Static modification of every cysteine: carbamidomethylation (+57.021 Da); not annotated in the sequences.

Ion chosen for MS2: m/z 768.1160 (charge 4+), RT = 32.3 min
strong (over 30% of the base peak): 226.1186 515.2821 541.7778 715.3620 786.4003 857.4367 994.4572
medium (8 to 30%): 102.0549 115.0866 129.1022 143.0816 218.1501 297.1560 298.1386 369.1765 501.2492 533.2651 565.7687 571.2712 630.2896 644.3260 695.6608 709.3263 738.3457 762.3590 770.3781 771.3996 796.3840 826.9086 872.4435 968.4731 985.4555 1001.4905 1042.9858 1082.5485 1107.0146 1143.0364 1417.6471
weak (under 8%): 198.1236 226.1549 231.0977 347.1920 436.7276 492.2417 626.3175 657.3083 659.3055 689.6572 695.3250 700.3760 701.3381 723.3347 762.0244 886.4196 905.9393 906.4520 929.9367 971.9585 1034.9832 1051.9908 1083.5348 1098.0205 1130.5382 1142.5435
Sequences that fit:
1. DKKAEGAATEEEGTPKESEPQAAAEPAEAK | almost certain, 98%
Mods: none; Formula: C127H205N35O53; Theoretical neutral mass: 3068.4422 Da; Precursor error: -2.4 ppm; Matched intensity: 91%; Bonds covered: 17 of 29; Protein match: Brain acid soluble protein 1 (BASP1, P80723); Species: Homo sapiens; Precursor neutral mass: 3068.435 Da; Stretches of unproven order: D1-A8, G13-T14, P15-E17, P26-A27, A29-K30
Explained peaks:
| m/z | ion |
|---|---|
| 102.0549 | imm E |
| 115.0866 | int AA-CO |
| 129.1022 | y1-H2O |
| 143.0816 | int AA |
| 218.1501 | y2 |
| 226.1186 | b2-H2O |
| 226.1549 | int PK |
| 231.0977 | int TE |
| 297.1560 | int PQA |
| 298.1386 | int AEP |
| 347.1920 | y3 |
| 369.1765 | int AAEP |
| 436.7276 | b9++ |
| 492.2417 | b10-H2O++ |
| 501.2492 | b10++ |
| 515.2821 | y5 |
| 533.2651 | y11-NH3++ |
| 541.7778 | y11++ |
| 565.7687 | b11++ |
| 571.2712 | int PKESE |
| 626.3175 | y6-H2O |
| 630.2896 | b12++ |
| 644.3260 | y6 |
| 695.6608 | b20+++ |
| 709.3263 | b14++ |
| 715.3620 | y7 |
| 738.3457 | b21+++ |
| 762.0244 | b22+++ |
| 762.3590 | b22+++ isotope |
| 771.3996 | b8 |
| 786.4003 | y8 |
| 826.9086 | y16++ |
| 857.4367 | y9 |
| 872.4435 | b9 |
| 886.4196 | b17++ |
| 905.9393 | y18++ |
| 929.9367 | b18++ |
| 968.4731 | y10-NH3 |
| 985.4555 | b19-H2O++ |
| 994.4572 | b19++ |
| 1001.4905 | b10 |
| 1034.9832 | y20++ |
| 1042.9858 | b20++ |
| 1082.5485 | y11 |
| 1107.0146 | b21++ |
| 1130.5382 | b11 |
| 1142.5435 | b22++ |
| 1143.0364 | b22++ isotope |
| 1417.6471 | b14 |

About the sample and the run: The sample was prepared from Homo sapiens. The digestion used trypsin. Fragmentation was done with HCD.